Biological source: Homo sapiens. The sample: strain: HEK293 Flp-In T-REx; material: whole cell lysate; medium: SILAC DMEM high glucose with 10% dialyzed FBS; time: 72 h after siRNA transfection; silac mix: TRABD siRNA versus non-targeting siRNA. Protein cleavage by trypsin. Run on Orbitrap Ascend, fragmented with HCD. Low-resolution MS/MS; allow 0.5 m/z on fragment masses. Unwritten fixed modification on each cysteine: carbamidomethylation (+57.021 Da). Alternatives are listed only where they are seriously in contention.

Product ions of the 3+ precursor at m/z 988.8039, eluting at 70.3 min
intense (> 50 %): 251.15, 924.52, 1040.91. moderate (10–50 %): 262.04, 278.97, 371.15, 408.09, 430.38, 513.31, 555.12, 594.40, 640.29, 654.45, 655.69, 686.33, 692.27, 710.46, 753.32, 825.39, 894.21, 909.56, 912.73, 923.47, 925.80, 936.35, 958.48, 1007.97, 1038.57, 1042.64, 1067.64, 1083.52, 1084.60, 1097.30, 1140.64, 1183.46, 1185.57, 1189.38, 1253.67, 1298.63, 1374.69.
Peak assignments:
251.15 → a(2)
278.97 → b(2)
408.09 → b(3)
513.31 → y(5)
555.12 → b(4)
686.33 → b(5)
924.52 → y(9)
1083.52 → b(8)
1084.60 → y(10)
1185.57 → y(11)
1298.63 → y(12)
Rank 1: DYEFMWNPHLGYILTCPSNLGTGLR(+10)
How sure: 90%
Next best: nothing close
Mods: a heavy SILAC label on R25; Calculated mass: 2963.3974 Da; Cleavages seen: 10 of 24; From protein: Creatine kinase B-type (CKB, P12277); Residues: 268-292; Species: Homo sapiens; Order not shown by the fragments: D1-Y2, W6-P8, H9-I13, P17-L20, G21-R25